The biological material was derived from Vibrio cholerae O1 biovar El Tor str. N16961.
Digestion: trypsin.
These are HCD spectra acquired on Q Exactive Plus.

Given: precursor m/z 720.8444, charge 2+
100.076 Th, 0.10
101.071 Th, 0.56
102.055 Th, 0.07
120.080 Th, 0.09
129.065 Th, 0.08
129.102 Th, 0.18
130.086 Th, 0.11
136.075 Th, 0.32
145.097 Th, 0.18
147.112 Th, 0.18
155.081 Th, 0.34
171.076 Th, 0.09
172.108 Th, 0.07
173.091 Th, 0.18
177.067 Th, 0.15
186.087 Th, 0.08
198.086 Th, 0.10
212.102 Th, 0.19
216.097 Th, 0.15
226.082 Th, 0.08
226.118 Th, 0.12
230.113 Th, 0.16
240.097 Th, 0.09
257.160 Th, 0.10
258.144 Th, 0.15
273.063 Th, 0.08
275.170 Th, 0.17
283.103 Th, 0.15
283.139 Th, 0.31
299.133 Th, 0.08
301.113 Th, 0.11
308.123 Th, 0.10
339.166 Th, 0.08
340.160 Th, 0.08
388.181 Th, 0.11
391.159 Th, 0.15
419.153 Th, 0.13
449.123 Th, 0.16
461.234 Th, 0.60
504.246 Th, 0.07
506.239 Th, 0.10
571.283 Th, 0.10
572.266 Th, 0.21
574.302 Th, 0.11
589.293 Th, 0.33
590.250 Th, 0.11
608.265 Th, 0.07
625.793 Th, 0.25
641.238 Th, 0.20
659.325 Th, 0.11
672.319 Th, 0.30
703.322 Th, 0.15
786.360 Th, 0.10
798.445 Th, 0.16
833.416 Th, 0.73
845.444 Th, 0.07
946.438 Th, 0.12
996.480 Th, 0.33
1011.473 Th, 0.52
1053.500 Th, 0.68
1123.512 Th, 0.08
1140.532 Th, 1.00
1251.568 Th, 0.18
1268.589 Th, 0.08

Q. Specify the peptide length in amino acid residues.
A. Length: 13 residues.

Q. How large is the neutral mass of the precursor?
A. Mass (neutral) 1439.674 Da, computed as (m/z − 1.00728) × 2.

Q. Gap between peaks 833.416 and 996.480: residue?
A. For a gap of 163.064, the match is tyrosine (Y), with residue mass 163.063.

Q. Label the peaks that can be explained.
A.
147.11 → y1 +K
275.17 → y2 +Q
461.23 → y4 +GE
589.29 → y5 +Q
833.42 → y7 +IM
996.48 → y8 +Y
1053.50 → y9 +G
1140.53 → y10 +S
1268.59 → y11 +Q
173.09 → b2 +AT
388.18 → b4 +QS
608.27 → b6 +GY
129.10 → y1-H2O
130.09 → y1-NH3
257.16 → y2-H2O
258.14 → y2-NH3
571.28 → y5-H2O
572.27 → y5-NH3
1123.51 → y10-NH3
1251.57 → y11-NH3
625.79 → y11-H2O^2+
155.08 → b2-H2O
283.14 → b3-H2O
590.25 → b6-H2O
145.10 → a2
186.09 → int(QG)
198.09 → int(QS-H2O)
212.10 → int(TQ-H2O)
216.10 → int(QS)
230.11 → int(TQ)
308.12 → int(SGY)
101.07 → Q immonium
102.06 → E immonium
136.08 → Y immonium

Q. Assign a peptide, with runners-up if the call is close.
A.
#1 ATQSGYIMQGEQK, 99%

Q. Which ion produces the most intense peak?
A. m/z 1140.532 is labelled y10, which refers to the last 10 residues (SGYIMQGEQK), charge 1+.